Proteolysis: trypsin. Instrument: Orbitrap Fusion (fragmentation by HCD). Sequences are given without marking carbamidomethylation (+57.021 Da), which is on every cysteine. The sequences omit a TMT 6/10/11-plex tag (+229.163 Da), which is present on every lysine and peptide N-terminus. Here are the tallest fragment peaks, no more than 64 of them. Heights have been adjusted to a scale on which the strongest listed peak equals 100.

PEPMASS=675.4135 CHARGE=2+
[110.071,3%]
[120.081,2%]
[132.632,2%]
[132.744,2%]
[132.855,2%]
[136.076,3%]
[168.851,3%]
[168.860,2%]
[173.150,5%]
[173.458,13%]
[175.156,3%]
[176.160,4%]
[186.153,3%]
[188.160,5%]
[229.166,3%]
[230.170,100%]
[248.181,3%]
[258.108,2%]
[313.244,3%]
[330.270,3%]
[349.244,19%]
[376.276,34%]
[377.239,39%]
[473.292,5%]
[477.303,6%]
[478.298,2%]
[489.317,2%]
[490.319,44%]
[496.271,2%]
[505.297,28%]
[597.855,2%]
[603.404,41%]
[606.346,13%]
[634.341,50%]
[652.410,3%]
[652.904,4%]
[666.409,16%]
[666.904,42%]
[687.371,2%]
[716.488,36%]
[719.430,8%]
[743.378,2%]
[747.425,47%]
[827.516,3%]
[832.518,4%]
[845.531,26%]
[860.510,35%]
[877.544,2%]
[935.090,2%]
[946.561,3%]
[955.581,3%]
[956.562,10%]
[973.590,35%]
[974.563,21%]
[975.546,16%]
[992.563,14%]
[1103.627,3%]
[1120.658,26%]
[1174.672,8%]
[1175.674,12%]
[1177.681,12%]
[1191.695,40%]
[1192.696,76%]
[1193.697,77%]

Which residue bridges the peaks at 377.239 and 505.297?
The step is 128.058; glutamine (Q) has residue mass 128.059 and matches it.

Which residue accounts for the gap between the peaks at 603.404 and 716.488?
Spacing 113.084 -> leucine or isoleucine (L/I), residue mass 113.084.

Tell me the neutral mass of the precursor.
1348.812 Da, found by subtracting 1.00728 from the m/z and multiplying the difference by 2.

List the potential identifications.
FQELLNK
Conf.: 99%

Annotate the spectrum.
tag ion = 230.17, b3 = 634.34, b4 = 747.43, y2 = 490.32, precursor-NH3^2+ = 666.90, y3 = 603.40, b1 = 377.24, y4 = 716.49, b5 = 860.51, y6 = 973.59, y1 = 376.28, b2 = 505.30, y5 = 845.53, a1 = 349.24, precursor-H2O^2+ = 666.41, a3 = 606.35, y6-NH3 = 956.56, a4 = 719.43, a2 = 477.30, y2-NH3 = 473.29, a5 = 832.52, y6-H2O = 955.58, y5-H2O = 827.52, int. QE = 258.11, immonium F = 120.08

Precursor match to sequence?
The theoretical value, m/z 675.4133, yields a relative error of +0.3 ppm.

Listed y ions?
y1, y2, y3, y4, y5 and y6.

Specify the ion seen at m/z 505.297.
That peak, m/z 505.297, is b2: the first 2 residues (FQ), charge 1+.